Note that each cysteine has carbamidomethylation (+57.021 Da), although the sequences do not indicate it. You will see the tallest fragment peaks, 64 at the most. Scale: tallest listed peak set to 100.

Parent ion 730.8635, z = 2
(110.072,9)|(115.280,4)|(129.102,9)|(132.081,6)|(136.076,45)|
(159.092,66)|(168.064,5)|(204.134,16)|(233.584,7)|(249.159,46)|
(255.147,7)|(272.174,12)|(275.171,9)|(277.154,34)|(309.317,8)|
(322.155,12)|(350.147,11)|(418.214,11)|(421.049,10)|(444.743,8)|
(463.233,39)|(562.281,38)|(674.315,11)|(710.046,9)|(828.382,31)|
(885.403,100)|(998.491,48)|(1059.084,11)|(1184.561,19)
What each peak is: {"204.134": "y2 +GK", "275.171": "y3 +A", "562.281": "y6 +GTE", "828.382": "y8 +HE", "885.403": "y9 +G", "998.491": "y10 +L", "1184.561": "y11 +W", "674.315": "y12 2+ +Y", "277.154": "b2 +IY", "463.233": "b3 +W", "129.102": "y1-H2O", "249.159": "a2", "322.155": "internal YW-CO", "350.147": "internal YW", "110.072": "immonium H", "136.076": "immonium Y", "159.092": "immonium W"}
Candidate: IYWLGHEGTEAGK, very high, 99%
PTMs: none | Elemental formula: C67H97N17O20 | Protein: E3 ubiquitin-protein ligase TRIM31 (TRIM31, Q9BZY9) | Residues the ladder does not order: H6-E7, G8-E10, G12-K13

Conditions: The material is from Homo sapiens. Digestion of the proteins employed trypsin. Precursors were fragmented using HCD.